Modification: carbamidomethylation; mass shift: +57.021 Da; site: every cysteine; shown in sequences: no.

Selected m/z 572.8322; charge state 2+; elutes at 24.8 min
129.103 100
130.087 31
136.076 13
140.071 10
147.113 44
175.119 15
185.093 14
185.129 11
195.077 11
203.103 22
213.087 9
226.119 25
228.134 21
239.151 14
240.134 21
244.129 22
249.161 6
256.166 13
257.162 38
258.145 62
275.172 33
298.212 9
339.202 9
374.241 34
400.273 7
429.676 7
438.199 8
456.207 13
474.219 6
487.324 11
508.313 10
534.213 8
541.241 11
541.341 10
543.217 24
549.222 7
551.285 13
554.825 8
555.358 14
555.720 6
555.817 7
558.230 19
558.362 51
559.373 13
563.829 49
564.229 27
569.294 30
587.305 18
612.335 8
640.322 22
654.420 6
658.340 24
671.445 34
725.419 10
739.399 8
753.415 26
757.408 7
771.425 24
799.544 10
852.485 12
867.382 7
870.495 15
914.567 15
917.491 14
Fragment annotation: [(147.113, "y1+"), (275.172, "y2+"), (374.241, "y3+"), (487.324, "y4+"), (558.362, "y5+"), (671.445, "y6+"), (799.544, "y7+"), (400.273, "y7++"), (914.567, "y8+"), (508.313, "y9++"), (474.219, "b4+"), (587.305, "b5+"), (658.340, "b6+"), (771.425, "b7+"), (870.495, "b8+"), (129.103, "y1-H2O+"), (130.087, "y1-NH3+"), (257.162, "y2-H2O+"), (258.145, "y2-NH3+"), (541.341, "y5-NH3+"), (654.420, "y6-NH3+"), (213.087, "b2-H2O+"), (456.207, "b4-H2O+"), (569.294, "b5-H2O+"), (753.415, "b7-H2O+"), (852.485, "b8-H2O+"), (203.103, "a2+"), (563.829, "parent-H2O++"), (185.129, "internal-IA"), (228.134, "internal-VQ"), (244.129, "internal-DK"), (298.212, "internal-IAI")]
Sequence: ETDKIAIVQK
How sure: very high
Modified residues: none; Chemical formula: C50H89N13O17; Theoretical neutral mass: 1143.6499 Da; Share of listed intensity explained: 67%; Species: Homo sapiens; Precursor neutral mass: 1143.650 Da; Residues the ladder does not order: none

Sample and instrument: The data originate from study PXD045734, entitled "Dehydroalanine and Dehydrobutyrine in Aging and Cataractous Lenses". Sample source (organism): Homo sapiens. Sample conditions: material: lens fiber cells; extract: urea-insoluble fraction. Digestion protease: trypsin. Fragmentation: HCD; instrument: Q Exactive.